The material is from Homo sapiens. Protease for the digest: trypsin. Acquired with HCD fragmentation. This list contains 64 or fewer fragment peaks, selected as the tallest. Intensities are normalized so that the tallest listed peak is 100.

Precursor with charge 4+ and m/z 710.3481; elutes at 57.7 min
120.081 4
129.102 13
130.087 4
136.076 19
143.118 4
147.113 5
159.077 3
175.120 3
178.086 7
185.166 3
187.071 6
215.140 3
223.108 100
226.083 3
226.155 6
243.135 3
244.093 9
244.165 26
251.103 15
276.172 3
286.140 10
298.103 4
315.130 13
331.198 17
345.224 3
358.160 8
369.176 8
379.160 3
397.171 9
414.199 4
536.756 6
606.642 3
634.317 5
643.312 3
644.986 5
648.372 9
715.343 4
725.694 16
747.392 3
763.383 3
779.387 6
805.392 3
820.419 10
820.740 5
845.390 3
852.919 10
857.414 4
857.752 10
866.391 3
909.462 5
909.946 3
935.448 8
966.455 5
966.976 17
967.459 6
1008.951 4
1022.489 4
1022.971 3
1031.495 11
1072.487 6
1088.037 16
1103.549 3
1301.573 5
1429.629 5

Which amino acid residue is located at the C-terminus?
K, that is, lysine.

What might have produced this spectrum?
SYQDAVLEDIFKKNDHDGDGFISPK
Probability correct: 99%

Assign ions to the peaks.
- 120.081: F immonium
- 129.102: y1-H2O
- 130.087: y1-NH3
- 136.076: Y immonium
- 147.113: y1
- 159.077: int. DA-CO
- 187.071: int. DA
- 215.140: int. LE-CO
- 223.108: a2
- 226.155: y2-H2O
- 243.135: int. LE
- 244.093: int. QD
- 244.165: y2
- 251.103: b2
- 276.172: int. FK
- 286.140: int. DAV
- 315.130: int. QDA
- 331.198: y3
- 358.160: int. LED
- 379.160: b3
- 414.199: int. QDAV
- 536.756: y10++
- 606.642: y16+++
- 644.986: y17+++
- 648.372: y6
- 715.343: y13++
- 725.694: y19+++
- 779.387: y14++
- 820.419: y8
- 820.740: y22+++
- 852.919: y15++
- 909.462: y16++
- 935.448: y9
- 966.976: y17++
- 1022.489: y18-H2O++
- 1031.495: y18++
- 1088.037: y19++
- 1301.573: y12

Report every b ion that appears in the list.
b2 and b3.